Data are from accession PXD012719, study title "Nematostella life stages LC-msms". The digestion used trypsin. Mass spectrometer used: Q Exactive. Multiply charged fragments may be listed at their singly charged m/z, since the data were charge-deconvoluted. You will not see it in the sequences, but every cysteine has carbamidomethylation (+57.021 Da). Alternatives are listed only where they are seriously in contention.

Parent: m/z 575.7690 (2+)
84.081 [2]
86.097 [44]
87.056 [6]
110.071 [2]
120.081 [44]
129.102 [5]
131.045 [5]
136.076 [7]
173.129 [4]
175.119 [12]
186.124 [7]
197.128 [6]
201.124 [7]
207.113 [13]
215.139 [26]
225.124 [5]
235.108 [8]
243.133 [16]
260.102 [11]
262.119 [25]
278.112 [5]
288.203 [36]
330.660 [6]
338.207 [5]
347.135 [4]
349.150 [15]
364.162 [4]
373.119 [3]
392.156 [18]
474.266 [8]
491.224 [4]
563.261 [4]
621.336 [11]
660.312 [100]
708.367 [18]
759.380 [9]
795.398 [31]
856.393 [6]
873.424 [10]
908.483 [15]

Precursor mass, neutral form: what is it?
Take the m/z, subtract 1.00728, multiply what remains by 2, and you get 1149.523 Da.

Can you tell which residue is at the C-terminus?
Arginine (R).

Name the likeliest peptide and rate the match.
[Carbamyl]-SFNVPCDLR (prob. 0.90)

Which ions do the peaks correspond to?
86.10 -> imm L/I, 87.06 -> imm N, 120.08 -> imm F, 131.05 -> b(1), 175.12 -> y(1), 197.13 -> internal-VP, 260.10 -> b(2)-H2O, 262.12 -> internal-FN, 278.11 -> b(2), 288.20 -> y(2), 330.66 -> y(5)++, 364.16 -> a(3), 373.12 -> internal-PCD, 392.16 -> b(3), 491.22 -> b(4), 563.26 -> y(4), 660.31 -> y(5), 759.38 -> y(6), 856.39 -> y(7)-NH3, 873.42 -> y(7)

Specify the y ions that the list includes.
y1, y2, y4, y5, y6 and y7.

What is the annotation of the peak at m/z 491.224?
Peak m/z 491.224 -> b(4): the first 4 residues (SFNV), charge 1+.